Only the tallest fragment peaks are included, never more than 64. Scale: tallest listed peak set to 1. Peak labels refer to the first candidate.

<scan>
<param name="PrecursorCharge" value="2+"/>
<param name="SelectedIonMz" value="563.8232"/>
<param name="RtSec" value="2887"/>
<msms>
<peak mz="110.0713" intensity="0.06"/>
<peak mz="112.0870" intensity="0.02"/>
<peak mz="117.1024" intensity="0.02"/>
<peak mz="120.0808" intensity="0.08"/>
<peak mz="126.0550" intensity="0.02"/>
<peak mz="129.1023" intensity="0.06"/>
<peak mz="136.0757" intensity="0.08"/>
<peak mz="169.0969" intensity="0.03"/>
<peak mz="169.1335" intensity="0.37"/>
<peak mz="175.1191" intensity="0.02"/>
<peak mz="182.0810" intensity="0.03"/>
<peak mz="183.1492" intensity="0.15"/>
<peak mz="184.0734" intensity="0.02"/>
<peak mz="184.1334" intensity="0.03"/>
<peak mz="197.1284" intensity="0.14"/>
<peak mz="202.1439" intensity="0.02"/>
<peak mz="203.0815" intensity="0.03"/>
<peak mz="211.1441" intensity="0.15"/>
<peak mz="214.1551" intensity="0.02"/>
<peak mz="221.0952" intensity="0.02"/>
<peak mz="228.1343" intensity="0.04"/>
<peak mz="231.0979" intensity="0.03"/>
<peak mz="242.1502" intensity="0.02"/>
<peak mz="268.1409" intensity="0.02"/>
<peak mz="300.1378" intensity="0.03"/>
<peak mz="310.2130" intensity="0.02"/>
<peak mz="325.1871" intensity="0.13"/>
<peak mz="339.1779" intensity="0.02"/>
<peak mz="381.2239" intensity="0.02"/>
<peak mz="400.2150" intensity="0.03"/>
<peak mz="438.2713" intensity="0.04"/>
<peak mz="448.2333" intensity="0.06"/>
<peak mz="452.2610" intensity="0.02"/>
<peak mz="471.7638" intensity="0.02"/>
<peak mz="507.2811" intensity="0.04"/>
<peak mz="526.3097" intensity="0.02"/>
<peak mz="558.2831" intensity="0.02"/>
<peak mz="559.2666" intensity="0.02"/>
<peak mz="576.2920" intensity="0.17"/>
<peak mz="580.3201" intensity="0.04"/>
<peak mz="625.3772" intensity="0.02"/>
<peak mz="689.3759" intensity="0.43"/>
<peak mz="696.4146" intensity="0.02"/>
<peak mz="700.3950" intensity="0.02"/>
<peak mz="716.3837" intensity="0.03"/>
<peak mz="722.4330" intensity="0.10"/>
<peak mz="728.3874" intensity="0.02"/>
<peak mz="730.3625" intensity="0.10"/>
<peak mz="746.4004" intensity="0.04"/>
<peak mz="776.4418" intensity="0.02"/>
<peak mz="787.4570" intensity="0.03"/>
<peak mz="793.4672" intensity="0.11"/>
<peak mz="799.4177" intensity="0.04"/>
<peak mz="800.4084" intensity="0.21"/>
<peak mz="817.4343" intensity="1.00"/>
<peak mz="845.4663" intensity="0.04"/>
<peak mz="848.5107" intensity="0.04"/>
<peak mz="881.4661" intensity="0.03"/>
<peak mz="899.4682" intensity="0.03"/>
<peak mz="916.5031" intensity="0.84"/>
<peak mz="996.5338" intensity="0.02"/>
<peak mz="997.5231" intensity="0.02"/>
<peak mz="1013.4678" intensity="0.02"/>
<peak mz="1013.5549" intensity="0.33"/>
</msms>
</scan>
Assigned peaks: y2 +MA = 221.0952 | y4 +RA = 448.2333 | y5 +Q = 576.2920 | y6 +L = 689.3759 | y7 +Q = 817.4343 | y8 +V = 916.5031 | y9 +P = 1013.5549 | y9^2+ = 507.2811 | b2 +LP = 211.1441 | b3 +V = 310.2130 | b4 +Q = 438.2713 | y5-17 = 559.2666 | y7-17 = 800.4084 | y8-17 = 899.4682 | y9-17 = 996.5338 | a2 = 183.1492 | internal-PV-28 = 169.1335 | internal-PV = 197.1284 | internal-QL-28 = 214.1551 | internal-VQ = 228.1343 | internal-QL = 242.1502 | internal-PVQ = 325.1871 | internal-QLQR = 526.3097 | internal-PVQLQR = 722.4330 | immonium R-17 = 112.0870
Best candidate: LPVQLQRAMA (0.99)
Modifications: none
Formula: C49H87N15O13S
Monoisotopic mass: 1125.6328 Da
Precursor mass error: -0.9 ppm
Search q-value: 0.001
Protein match: Stomatin (STOM, P27105)
Neutral mass: 1125.632 Da
Order taken from the database: R7-A8, M9-A10

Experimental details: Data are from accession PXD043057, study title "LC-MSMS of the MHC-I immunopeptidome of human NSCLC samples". The biological source of the sample is Homo sapiens. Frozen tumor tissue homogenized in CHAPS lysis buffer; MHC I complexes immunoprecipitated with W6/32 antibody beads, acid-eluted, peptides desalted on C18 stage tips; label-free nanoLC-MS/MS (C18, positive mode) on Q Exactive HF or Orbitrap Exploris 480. Conditions of this sample: material: lung tumor tissue; clinical group: non-small cell lung carcinoma; extract: MHC class I immunoprecipitation (W6/32), eluted peptides. Undigested sample; no protease applied.